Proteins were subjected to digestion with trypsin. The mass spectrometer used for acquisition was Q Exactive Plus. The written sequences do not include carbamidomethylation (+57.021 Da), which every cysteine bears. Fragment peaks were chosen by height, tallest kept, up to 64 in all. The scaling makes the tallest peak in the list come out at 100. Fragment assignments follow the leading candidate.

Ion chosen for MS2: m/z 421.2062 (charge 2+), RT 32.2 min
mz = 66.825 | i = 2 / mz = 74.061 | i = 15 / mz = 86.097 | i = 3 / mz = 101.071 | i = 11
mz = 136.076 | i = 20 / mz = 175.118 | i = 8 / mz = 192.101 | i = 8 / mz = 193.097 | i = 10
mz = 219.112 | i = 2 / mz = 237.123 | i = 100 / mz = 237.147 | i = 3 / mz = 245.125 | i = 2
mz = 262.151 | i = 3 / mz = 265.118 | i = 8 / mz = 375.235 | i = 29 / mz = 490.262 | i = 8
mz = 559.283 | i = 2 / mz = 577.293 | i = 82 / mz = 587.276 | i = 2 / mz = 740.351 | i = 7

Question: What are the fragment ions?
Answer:
  74.061 a1+
  86.097 imm(L/I)
  136.076 imm(Y)
  175.118 y1+
  237.123 a2+
  245.125 y2-NH3+
  262.151 y2+
  265.118 b2+
  375.235 y3+
  490.262 y4+
  559.283 y5-H2O+
  577.293 y5+
  740.351 y6+

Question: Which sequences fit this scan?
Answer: TYSDLSR (confidence 0.99)

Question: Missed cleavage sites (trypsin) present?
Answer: None were missed.